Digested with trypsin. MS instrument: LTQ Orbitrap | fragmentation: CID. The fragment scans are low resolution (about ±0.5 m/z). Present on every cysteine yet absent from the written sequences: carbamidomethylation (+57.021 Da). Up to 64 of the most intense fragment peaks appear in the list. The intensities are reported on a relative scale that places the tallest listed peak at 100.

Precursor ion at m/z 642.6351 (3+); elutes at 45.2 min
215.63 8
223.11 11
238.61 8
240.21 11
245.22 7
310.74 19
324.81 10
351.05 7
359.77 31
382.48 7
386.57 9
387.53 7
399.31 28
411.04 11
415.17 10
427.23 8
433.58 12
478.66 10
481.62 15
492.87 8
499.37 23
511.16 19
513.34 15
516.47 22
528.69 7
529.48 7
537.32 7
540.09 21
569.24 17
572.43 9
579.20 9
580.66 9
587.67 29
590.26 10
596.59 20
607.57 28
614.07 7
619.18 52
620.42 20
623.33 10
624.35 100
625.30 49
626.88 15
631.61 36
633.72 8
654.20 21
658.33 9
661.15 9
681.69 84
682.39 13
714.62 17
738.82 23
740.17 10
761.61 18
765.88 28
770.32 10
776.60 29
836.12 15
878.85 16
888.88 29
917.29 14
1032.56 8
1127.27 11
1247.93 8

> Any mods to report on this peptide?
Nope.

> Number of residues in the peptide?
It contains 16 residues.

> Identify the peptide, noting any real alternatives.
DMQMIFQDPYASLNPR
How sure: very high

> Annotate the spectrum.
y4 = 499.37; y5-NH3 = 569.24; y10++ = 580.66; b5 = 619.18; y11++ = 654.20; b12++ = 714.62; y13++ = 776.60; y8 = 917.29; y9 = 1032.56

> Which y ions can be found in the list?
y4, y8, y9, y10, y11 and y13.

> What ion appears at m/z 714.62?
The peak at m/z 714.62 comes from b12++, that is, the first 12 residues (DMQMIFQDPYAS), charge 2+.

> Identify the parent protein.
Oligopeptide transport system ATP-binding protein (C8U37_10838, A0A2T5IKX5), residues 94 to 109.

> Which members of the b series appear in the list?
b5 and b12.